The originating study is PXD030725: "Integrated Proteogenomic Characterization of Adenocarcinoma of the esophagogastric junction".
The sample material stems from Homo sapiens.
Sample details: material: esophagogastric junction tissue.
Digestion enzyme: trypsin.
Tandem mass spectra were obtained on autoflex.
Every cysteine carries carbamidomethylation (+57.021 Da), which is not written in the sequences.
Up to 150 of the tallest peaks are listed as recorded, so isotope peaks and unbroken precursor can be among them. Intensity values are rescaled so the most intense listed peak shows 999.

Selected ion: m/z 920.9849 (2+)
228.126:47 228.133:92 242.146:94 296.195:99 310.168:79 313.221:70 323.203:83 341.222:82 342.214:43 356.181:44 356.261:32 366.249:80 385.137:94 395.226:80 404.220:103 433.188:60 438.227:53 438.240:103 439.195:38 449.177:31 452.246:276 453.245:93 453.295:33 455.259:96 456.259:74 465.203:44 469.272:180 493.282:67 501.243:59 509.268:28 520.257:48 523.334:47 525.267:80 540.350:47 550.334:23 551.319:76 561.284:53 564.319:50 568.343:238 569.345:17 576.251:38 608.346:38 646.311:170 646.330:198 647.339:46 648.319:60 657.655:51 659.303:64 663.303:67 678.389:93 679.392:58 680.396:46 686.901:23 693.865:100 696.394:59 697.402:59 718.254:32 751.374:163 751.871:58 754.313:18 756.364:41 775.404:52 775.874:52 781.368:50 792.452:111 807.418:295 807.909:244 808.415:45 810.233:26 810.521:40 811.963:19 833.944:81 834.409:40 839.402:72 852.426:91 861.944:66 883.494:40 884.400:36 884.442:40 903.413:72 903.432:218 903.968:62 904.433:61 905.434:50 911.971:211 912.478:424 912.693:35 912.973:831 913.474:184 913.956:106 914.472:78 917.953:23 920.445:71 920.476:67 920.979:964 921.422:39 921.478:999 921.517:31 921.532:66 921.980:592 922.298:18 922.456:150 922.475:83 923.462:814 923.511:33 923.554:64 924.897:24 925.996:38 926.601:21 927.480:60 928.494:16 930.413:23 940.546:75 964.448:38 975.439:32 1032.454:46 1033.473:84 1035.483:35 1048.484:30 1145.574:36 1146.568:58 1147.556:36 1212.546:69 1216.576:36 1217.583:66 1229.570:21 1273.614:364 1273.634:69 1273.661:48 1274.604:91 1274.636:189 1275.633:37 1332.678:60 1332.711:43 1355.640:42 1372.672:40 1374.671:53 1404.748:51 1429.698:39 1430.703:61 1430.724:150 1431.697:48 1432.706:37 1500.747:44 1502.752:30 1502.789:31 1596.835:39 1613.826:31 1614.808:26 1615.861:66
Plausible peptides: {"QVIAGVGALEQEHAQYK": 0.99}
Mods: none
Molecular formula: C81H129N23O26
Calculated monoisotopic mass: 1839.9479 Da
Precursor mass error: +4.0 ppm
Matched intensity: 54%
Protein: Ras GTPase-activating protein 3 (RASA3, Q14644)
Protein positions: 782-798
Neutral mass: 1839.955 Da
Stretches of unproven order: Q1-V2, Q11-E12, Q15-K17
Assigned peaks: 228.133 -> b2 | 313.221 -> a3 | 323.203 -> b3-H2O | 341.222 -> b3 | 395.226 -> b4-NH3 | 438.240 -> y3 | 452.246 -> b5-NH3 | 469.272 -> b5 | 509.268 -> y4 | 540.350 -> a6 | 550.334 -> b6-H2O | 551.319 -> b6-NH3 | 568.343 -> b6 | 569.345 -> b6 13C | 608.346 -> b7-NH3 | 646.330 -> y5 | 647.339 -> y5 13C | 678.389 -> b8-H2O | 679.392 -> b8-H2O 13C | 680.396 -> b8-H2O 13C2 | 693.865 -> b14-NH3(2+) | 696.394 -> b8 | 792.452 -> b9-NH3 | 807.418 -> y15(2+) | 839.402 -> b16-NH3(2+) | 903.432 -> y7 | 904.433 -> y7 13C | 905.434 -> y7 13C2 | 911.971 -> precursor-H2O(2+) | 912.478 -> precursor-NH3(2+) | 912.973 -> precursor-NH3(2+) 13C | 913.474 -> precursor-NH3(2+) 13C2 | 920.979 -> precursor(2+) | 921.478 -> precursor(2+) 13C | 921.980 -> precursor(2+) 13C2 | 922.475 -> precursor(2+) 13C3 | 1032.454 -> y8 | 1145.574 -> y9 | 1216.576 -> y10 | 1273.614 -> y11 | 1332.678 -> b13 | 1355.640 -> y12-NH3 | 1372.672 -> y12 | 1429.698 -> y13 | 1430.703 -> y13 13C | 1431.697 -> y13 13C2 | 1432.706 -> y13 13C3 | 1500.747 -> y14 | 1613.826 -> y15